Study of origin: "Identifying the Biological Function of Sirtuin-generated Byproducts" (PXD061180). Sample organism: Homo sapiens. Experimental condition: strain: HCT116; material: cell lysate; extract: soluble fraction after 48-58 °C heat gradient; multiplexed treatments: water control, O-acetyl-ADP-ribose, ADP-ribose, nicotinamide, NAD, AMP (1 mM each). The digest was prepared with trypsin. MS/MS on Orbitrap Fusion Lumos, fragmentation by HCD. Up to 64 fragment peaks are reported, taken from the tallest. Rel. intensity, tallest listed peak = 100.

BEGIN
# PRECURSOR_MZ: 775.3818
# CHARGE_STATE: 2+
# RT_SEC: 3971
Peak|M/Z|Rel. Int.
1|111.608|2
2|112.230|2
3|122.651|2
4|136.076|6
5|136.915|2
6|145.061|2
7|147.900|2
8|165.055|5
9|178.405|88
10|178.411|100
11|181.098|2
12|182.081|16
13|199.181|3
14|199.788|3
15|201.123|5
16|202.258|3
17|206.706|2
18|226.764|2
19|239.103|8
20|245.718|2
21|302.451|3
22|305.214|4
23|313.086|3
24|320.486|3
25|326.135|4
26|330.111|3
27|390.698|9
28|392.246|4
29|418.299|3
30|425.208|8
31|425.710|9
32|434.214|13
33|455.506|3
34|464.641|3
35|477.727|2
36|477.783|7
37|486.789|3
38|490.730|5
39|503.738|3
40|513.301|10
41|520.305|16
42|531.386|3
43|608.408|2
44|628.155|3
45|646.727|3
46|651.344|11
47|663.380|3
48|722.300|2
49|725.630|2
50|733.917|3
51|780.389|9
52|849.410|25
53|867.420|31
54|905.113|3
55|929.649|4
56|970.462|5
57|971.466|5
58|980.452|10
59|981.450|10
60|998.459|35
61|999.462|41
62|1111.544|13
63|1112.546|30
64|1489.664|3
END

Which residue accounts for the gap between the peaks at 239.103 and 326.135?
The spacing of 87.032 matches serine (S), whose residue mass is 87.032.

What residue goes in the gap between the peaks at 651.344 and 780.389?
Gap: 129.045 | Match: glutamate (E) | Residue mass: 129.043

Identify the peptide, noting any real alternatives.
(+304.21)-SQMESMLISGY
Match confidence: 0.99

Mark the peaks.
182.08 is y1, 239.10 is y2, 326.14 is y3, 392.25 is b1, 520.31 is b2, 651.34 is b3, 780.39 is b4, 867.42 is b5, 998.46 is b6, 1111.54 is b7, 849.41 is b5-18, 980.45 is b6-18, 970.46 is a6, 136.08 is Imm-Y, 305.21 is intact tag, 971.47 is a6 iso1, 981.45 is b6-18 iso1, 999.46 is b6 iso1

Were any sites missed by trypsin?
None.

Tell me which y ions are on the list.
y1, y2 and y3.